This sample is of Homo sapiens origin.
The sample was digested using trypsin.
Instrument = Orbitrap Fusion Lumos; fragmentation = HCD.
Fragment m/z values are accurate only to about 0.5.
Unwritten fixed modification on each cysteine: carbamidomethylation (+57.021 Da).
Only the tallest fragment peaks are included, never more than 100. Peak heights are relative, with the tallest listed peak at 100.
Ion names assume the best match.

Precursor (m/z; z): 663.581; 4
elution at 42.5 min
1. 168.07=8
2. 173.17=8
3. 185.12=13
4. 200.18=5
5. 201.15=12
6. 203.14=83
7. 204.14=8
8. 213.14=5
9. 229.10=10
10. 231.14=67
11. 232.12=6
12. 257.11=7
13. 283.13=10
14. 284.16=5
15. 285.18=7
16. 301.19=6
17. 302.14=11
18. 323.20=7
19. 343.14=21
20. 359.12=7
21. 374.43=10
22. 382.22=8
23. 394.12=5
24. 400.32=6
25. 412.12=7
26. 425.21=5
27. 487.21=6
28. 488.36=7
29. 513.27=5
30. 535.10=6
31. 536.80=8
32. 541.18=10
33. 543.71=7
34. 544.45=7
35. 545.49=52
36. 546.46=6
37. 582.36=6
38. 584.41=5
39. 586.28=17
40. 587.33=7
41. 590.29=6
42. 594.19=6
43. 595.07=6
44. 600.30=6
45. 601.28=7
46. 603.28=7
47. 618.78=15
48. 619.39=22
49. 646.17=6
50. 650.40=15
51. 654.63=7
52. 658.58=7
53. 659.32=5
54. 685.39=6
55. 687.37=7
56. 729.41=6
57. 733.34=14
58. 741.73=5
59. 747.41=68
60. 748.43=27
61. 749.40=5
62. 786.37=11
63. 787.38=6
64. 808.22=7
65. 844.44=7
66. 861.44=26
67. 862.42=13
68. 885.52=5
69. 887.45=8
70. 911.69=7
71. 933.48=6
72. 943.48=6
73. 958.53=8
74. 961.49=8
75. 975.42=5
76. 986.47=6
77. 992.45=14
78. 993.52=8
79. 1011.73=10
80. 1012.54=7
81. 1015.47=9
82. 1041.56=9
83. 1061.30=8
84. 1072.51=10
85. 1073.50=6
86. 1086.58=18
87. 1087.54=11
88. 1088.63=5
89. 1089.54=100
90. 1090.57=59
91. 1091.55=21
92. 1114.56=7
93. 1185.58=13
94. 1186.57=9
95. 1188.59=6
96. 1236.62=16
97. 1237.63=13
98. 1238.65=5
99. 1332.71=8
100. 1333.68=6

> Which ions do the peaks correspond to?
ion	m/z
y3 +YDK	425.21
y5 +PK	650.40
y6 +P	747.41
y6 2+	374.43
y7 +N	861.44
y8 +M	992.45
y9 +P	1089.54
y9 2+	545.49
y10 +F	1236.62
y10 2+	618.78
y15 2+	911.69
y17 2+ +TV	1011.73
b2 +TE	231.14
b3 +A	302.14
b4 +G	359.12
b10	958.53
b12 +DD	1188.59
y6-H2O	729.41
y7-NH3	844.44
y8-NH3	975.42
y9-NH3	1072.51
b6-H2O	513.27
a2	203.14
b12-NH3 2+ or b12-H2O 2+	586.28
y6 M+1	748.43
y7 M+1	862.42
y8 M+1	993.52
y9 M+1	1090.57
y10 M+1	1237.63

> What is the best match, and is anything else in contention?
1) TEAGATVTVKDDQVFPMNPPKYDK | 99%

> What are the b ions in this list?
b2, b3, b4, b10 and b12.

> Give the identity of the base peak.
The peak at m/z 1089.54 is y9: the last 9 residues (PMNPPKYDK), charge 1+.

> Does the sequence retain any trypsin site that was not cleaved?
Uncut after K10 and K21; total 2.

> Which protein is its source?
Myosin-1 (MYH1, P12882), residues 64 to 87.